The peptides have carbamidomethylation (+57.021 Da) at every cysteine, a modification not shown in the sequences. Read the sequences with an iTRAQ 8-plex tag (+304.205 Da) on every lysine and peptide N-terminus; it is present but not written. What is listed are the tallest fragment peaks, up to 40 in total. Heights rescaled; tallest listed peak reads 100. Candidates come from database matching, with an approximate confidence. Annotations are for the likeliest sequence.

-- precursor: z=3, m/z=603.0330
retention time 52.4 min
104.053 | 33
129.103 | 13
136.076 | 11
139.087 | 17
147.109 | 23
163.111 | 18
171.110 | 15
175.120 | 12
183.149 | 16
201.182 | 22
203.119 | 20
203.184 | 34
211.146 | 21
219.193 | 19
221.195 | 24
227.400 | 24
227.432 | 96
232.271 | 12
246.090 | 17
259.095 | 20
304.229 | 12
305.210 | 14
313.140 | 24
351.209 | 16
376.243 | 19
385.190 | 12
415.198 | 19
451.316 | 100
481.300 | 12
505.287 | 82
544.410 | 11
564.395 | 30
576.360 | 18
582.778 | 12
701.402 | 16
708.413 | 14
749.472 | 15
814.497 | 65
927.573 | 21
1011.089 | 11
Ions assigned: 104.05 = M immonium | 246.09 = MN internal | 305.21 = cleaved tag | 376.24 = b1 | 451.32 = y1 | 505.29 = b2 | 564.40 = y2 | 576.36 = a3 | 701.40 = b4 | 749.47 = y4 | 814.50 = b5 | 927.57 = b6
Assignment: AEVPLIMNAIK, 0.99
Elemental formula: C68[13C]14H143N19[15N]2O21S
Theoretical neutral mass: 1806.0899 Da
Explained intensity: 43%
Cleavages seen: 8 of 10
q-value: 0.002

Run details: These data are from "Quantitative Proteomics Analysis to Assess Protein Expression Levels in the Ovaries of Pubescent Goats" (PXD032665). Organism(s): Capra hircus. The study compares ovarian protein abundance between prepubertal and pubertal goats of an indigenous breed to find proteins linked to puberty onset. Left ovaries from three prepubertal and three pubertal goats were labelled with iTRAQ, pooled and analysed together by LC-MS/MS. The protease here was trypsin. For these measurements the instrument was Q Exactive HF.